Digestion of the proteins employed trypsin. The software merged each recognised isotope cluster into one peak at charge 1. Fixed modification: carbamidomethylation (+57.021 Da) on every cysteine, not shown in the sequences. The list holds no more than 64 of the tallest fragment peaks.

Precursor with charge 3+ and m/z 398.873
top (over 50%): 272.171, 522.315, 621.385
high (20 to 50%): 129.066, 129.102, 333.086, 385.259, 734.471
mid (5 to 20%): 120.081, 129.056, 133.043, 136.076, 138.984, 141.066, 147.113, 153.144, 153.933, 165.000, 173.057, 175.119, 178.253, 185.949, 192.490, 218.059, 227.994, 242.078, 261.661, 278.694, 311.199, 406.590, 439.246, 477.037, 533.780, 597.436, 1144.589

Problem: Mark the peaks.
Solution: 129.066 b2; 133.043 imm C(cam); 173.057 internal-DG; 175.119 y1; 218.059 internal-GC; 261.661 y4^2; 272.171 y2; 311.199 y5^2; 333.086 internal-DGC; 385.259 y3; 439.246 y7-NH3^2; 522.315 y4; 533.780 y9^2; 621.385 y5; 734.471 y6

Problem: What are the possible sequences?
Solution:
1. GADGCIVHLPR (secure)

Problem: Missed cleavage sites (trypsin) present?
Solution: It has none.